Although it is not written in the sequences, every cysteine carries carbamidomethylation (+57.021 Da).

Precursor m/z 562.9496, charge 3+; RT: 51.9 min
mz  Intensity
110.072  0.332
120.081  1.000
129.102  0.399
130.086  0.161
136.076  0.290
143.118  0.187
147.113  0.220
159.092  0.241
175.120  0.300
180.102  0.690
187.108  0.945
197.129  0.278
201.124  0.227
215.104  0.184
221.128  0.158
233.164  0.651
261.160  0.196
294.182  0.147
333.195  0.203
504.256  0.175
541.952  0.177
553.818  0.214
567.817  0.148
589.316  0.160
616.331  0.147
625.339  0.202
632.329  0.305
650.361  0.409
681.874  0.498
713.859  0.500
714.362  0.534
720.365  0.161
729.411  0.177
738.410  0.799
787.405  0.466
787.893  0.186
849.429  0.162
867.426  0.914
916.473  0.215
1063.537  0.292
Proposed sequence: IM[Oxidation]YSIFEHSFQIR
ID confidence: high, 99%
Formula: C78H115N19O21S
Calculated monoisotopic mass: 1685.8236 Da
Error: +2.0 ppm
Intensity explained: 33%
Measured neutral mass: 1685.827 Da
Order not shown by the fragments: I1-M2, S4-I5, E7-H8, S9-I12
Peak labels: y1 = 175.120; y5 = 650.361; y7 = 916.473; y8 = 1063.537; y10++ = 632.329; y11++ = 713.859; b2-CH4SO = 197.129; imm H = 110.072; imm F = 120.081; imm Y = 136.076; y11++ M+1 = 714.362

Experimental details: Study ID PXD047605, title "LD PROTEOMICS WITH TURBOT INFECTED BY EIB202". The specimen is from Scophthalmus maximus. Sample conditions: material: liver lipid droplets; time: 48 hours post-injection; treatment: PBS injection (control). Peptides were produced with trypsin as the protease. Fragmentation was carried out by HCD, with Q Exactive HF as the instrument.